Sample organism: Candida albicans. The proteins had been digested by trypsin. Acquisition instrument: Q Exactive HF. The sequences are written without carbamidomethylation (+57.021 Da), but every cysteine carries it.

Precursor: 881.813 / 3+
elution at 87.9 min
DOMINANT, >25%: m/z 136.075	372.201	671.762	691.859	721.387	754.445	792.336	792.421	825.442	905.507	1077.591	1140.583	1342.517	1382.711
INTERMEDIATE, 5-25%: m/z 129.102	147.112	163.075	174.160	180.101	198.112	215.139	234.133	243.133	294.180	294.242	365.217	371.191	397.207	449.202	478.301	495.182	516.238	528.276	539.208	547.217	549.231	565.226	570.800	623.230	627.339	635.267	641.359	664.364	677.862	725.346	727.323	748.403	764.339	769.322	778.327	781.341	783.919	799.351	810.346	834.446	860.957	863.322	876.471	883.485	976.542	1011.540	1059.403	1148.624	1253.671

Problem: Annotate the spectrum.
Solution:
mz,ion
147.112,y1 +K
294.180,y2 +F
365.217,y3 +A
478.301,y4 +I
664.364,y6 +GE
721.387,y7 +G
792.421,y8 +A
905.507,y9 +L
976.542,y10 +A
1077.591,y11 +T
1148.624,y12 +A
528.276,b5
641.359,b6 +L
754.445,b7 +I
883.485,b8 +E
1011.540,b9 +Q
1140.583,b10 +E
570.800,b10++
1253.671,b11 +I
627.339,b11++
1382.711,b12 +E
691.859,b12++
748.403,b13++ +L
783.919,b14++ +A
834.446,b15++ +T
129.102,y1-H2O
825.442,b15-H2O++
860.957,b16-H2O++
215.139,internal IE-CO
243.133,internal IE
371.191,internal IEQ

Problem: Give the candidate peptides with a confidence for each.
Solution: KGNDLLIEQEIELATALAGGEIAFK
Reliability: 0.99

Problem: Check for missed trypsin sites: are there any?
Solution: 1 skipped, after K1.